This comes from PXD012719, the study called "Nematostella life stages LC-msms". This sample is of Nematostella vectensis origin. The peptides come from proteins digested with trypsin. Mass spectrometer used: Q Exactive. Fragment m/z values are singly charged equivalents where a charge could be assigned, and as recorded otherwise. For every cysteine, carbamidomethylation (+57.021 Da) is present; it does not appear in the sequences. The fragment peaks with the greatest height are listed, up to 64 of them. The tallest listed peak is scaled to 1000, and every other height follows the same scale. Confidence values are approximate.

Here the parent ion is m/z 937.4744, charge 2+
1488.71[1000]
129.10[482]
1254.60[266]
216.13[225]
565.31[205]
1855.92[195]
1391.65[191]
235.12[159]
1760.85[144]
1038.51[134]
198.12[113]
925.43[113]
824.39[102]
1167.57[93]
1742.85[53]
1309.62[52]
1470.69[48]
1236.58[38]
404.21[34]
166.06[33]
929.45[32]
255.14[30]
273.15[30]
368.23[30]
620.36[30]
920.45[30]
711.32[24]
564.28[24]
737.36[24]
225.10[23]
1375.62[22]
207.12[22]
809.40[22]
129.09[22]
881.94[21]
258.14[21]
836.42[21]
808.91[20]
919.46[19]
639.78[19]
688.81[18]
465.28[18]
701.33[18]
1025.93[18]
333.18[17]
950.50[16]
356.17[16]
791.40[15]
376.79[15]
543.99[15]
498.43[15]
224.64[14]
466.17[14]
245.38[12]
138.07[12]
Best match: LGSKPHSELTSGDYNRL
Estimated confidence: very high
Mods: none | Theoretical neutral mass: 1872.9330 Da | Backbone bonds with an ion: 12 of 16 | Protein match: ShKT domain-containing protein (NEMVEDRAFT_v1g214461, A7SMA6) | Species: Nematostella vectensis | Observed mass: 1872.934 Da
Ions assigned: SK-H2O internal at 198.12 | PH-CO internal at 207.12 | SK internal at 216.13 | HS internal at 225.10 | PH internal at 235.12 | GSK-H2O internal at 255.14 | b3 at 258.14 | GSK internal at 273.15 | b4-H2O at 368.23 | b5-H2O at 465.28 | PHSEL internal at 564.28 | y4 at 565.31 | b6 at 620.36 | y6 at 737.36 | y14(2+) at 808.91 | y7 at 824.39 | b8 at 836.42 | y8 at 925.43 | y9 at 1038.51 | y10 at 1167.57 | y11-H2O at 1236.58 | y11 at 1254.60 | b13 at 1309.62 | y12 at 1391.65 | y13-H2O at 1470.69 | y13 at 1488.71 | b16 at 1742.85 | y16 at 1760.85